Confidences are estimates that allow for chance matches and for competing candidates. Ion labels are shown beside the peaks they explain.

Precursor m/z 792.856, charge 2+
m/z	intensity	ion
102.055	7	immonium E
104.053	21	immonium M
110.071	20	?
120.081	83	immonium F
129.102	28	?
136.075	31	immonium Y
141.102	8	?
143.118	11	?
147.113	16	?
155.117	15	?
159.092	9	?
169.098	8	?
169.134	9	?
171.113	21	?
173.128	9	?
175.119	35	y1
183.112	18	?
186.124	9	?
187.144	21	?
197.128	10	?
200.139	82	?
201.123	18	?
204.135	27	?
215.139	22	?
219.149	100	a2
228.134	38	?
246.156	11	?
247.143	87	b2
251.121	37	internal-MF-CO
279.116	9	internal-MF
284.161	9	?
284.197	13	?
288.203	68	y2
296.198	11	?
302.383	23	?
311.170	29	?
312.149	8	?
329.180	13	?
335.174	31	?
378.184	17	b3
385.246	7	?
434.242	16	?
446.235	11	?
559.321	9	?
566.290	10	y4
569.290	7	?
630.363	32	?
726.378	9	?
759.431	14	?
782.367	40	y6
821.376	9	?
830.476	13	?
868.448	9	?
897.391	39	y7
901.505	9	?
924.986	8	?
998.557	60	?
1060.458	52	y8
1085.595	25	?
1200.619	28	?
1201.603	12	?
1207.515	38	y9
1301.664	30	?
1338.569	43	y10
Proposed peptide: FVMFYDSEYDIR
Assignment confidence: 0.99
Formula: C74H101N15O22S
Calculated mass: 1583.6966 Da
Bonds covered: 8 of 11
Measured neutral mass: 1583.697 Da
Looks chimeric with: NITLSLVANPSHLEAADPVVMGK, 3+, precursor 792.76. Ions: y1 147.11, y2 204.14, b2 228.13, b3 329.18, y3 335.17, y4 434.24, y6 630.36

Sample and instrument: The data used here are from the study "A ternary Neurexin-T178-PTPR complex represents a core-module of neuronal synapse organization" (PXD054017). The study covers Mus musculus and Rattus norvegicus. The peptides result from digestion with trypsin. Fragmentation technique: HCD.